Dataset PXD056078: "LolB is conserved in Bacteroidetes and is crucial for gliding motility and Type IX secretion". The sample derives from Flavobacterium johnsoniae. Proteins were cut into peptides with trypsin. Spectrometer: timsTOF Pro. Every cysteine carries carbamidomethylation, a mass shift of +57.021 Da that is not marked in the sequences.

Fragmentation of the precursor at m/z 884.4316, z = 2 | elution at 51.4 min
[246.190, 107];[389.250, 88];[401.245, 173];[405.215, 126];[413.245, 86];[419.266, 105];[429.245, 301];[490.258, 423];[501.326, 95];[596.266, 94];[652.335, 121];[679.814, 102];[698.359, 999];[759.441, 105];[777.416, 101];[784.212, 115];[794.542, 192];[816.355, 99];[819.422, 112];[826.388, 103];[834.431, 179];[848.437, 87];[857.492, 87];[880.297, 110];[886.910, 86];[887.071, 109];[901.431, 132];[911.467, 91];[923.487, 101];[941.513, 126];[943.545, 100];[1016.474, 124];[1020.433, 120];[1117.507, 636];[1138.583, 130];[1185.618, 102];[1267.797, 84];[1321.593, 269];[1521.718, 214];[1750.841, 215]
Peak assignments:
| m/z | ion |
|---|---|
| 490.26 | y4 |
| 901.43 | y7 +FTY |
| 1016.47 | y8 +D |
| 1117.51 | y9 +T |
| 1321.59 | y11 +GF |
| 1521.72 | y13 +SL |
| 826.39 | y14-NH3(2+) |
| 429.25 | b4-H2O |
| 405.22 | int FSLG |
Rank 1: VFSLGFTDFTYN[+0.9840]EVK
Chance of being right: 0.55
Observed mass: 1766.849 Da